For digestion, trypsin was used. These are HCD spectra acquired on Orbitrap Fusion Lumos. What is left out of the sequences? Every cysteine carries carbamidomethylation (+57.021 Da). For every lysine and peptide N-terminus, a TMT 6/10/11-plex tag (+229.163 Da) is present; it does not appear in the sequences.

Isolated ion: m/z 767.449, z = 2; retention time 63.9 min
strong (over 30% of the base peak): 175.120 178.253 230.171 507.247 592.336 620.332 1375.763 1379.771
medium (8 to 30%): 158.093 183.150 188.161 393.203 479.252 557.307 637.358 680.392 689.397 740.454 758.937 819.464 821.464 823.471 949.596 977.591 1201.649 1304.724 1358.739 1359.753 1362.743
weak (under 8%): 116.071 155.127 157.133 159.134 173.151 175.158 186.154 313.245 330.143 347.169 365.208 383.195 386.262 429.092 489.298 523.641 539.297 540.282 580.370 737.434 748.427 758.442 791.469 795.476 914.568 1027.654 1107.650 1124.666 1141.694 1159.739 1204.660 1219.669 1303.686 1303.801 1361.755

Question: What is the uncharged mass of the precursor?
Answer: 1532.883 Da, from (m/z − 1.00728) × 2.

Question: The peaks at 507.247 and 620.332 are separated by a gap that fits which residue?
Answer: That is a gap of 113.085, so it matches leucine or isoleucine (L/I) (residue mass 113.084).

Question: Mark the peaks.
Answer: 175.120 (y1+), 347.169 (y3+), 557.307 (y5+), 914.568 (y6+), 1027.654 (y7+), 1141.694 (y8+), 393.203 (b1+), 507.247 (b2+), 620.332 (b3+), 977.591 (b4+), 489.298 (b4++), 680.392 (b8++), 158.093 (y1-NH3+), 330.143 (y3-NH3+), 539.297 (y5-H2O+), 540.282 (y5-NH3+), 1124.666 (y8-NH3+), 365.208 (a1+), 479.252 (a2+), 592.336 (a3+), 949.596 (a4+), 758.442 (p-H2O++), 758.937 (p-NH3++), 383.195 (internal-PLGD), 230.171 (tag ion)

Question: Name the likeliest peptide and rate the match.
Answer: M[+31.9898]NIKPLGDR
P(correct): 0.90

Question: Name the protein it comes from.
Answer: Co-chaperonin GroES (groES, B8FNT6), residues 1 to 9.

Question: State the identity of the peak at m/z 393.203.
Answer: m/z: 393.203 | Ion: b1+ | Description: the first residue (M), charge 1+

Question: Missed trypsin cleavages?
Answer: None.